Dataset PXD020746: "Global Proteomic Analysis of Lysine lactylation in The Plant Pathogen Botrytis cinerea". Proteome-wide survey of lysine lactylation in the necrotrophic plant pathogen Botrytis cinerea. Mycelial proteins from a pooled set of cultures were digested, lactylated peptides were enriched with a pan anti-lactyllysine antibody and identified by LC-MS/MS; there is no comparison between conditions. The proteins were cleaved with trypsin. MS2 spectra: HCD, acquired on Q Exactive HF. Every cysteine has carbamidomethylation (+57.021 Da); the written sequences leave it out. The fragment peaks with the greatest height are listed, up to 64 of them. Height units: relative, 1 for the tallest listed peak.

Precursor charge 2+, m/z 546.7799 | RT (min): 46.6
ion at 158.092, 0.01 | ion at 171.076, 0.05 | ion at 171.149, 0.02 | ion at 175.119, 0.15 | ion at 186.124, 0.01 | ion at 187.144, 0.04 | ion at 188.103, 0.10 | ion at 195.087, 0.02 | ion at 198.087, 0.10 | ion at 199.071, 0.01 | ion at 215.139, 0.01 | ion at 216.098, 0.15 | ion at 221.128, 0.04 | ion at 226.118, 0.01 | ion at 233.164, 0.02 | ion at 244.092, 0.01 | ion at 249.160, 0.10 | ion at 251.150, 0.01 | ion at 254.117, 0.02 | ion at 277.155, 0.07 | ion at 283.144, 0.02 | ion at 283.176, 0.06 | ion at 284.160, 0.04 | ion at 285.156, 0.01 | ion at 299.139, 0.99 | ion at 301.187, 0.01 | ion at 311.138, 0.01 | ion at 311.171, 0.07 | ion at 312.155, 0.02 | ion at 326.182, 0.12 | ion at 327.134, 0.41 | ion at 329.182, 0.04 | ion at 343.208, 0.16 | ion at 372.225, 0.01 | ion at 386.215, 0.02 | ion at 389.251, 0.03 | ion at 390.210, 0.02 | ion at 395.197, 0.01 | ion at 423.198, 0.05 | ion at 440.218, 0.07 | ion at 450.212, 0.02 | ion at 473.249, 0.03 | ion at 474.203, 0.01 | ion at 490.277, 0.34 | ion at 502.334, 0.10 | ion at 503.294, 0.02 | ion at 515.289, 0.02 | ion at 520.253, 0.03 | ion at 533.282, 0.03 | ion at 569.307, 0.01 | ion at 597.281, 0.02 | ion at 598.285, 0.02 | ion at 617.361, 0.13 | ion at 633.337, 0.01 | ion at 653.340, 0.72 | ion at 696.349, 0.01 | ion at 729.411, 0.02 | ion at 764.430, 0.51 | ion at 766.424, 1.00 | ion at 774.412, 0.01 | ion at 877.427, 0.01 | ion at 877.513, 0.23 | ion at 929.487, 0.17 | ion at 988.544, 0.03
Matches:
- YYLYFPAR (firm)
Modifications: none; Theoretical neutral mass: 1091.5440 Da; Mass error: +1.1 ppm; Backbone bonds with an ion: 6 of 7
Assigned peaks:
ion at 158.092, 0.01 y1-17 | ion at 171.076, 0.05 unassigned | ion at 171.149, 0.02 unassigned | ion at 175.119, 0.15 y1 | ion at 186.124, 0.01 unassigned | ion at 187.144, 0.04 unassigned | ion at 188.103, 0.10 unassigned | ion at 195.087, 0.02 unassigned | ion at 198.087, 0.10 unassigned | ion at 199.071, 0.01 unassigned | ion at 215.139, 0.01 unassigned | ion at 216.098, 0.15 unassigned | ion at 221.128, 0.04 unassigned | ion at 226.118, 0.01 unassigned | ion at 233.164, 0.02 unassigned | ion at 244.092, 0.01 unassigned | ion at 249.160, 0.10 internal YL-28 | ion at 251.150, 0.01 unassigned | ion at 254.117, 0.02 unassigned | ion at 277.155, 0.07 internal YL | ion at 283.144, 0.02 internal YF-28 | ion at 283.176, 0.06 unassigned | ion at 284.160, 0.04 unassigned | ion at 285.156, 0.01 unassigned | ion at 299.139, 0.99 a2 | ion at 301.187, 0.01 unassigned | ion at 311.138, 0.01 internal YF | ion at 311.171, 0.07 unassigned | ion at 312.155, 0.02 unassigned | ion at 326.182, 0.12 y3-17 | ion at 327.134, 0.41 b2 | ion at 329.182, 0.04 unassigned | ion at 343.208, 0.16 y3 | ion at 372.225, 0.01 unassigned | ion at 386.215, 0.02 unassigned | ion at 389.251, 0.03 unassigned | ion at 390.210, 0.02 unassigned | ion at 395.197, 0.01 unassigned | ion at 423.198, 0.05 unassigned | ion at 440.218, 0.07 b3 | ion at 450.212, 0.02 unassigned | ion at 473.249, 0.03 y4-17 | ion at 474.203, 0.01 unassigned | ion at 490.277, 0.34 y4 | ion at 502.334, 0.10 unassigned | ion at 503.294, 0.02 unassigned | ion at 515.289, 0.02 unassigned | ion at 520.253, 0.03 unassigned | ion at 533.282, 0.03 unassigned | ion at 569.307, 0.01 unassigned | ion at 597.281, 0.02 unassigned | ion at 598.285, 0.02 unassigned | ion at 617.361, 0.13 unassigned | ion at 633.337, 0.01 unassigned | ion at 653.340, 0.72 y5 | ion at 696.349, 0.01 unassigned | ion at 729.411, 0.02 unassigned | ion at 764.430, 0.51 unassigned | ion at 766.424, 1.00 y6 | ion at 774.412, 0.01 unassigned | ion at 877.427, 0.01 unassigned | ion at 877.513, 0.23 unassigned | ion at 929.487, 0.17 y7 | ion at 988.544, 0.03 unassigned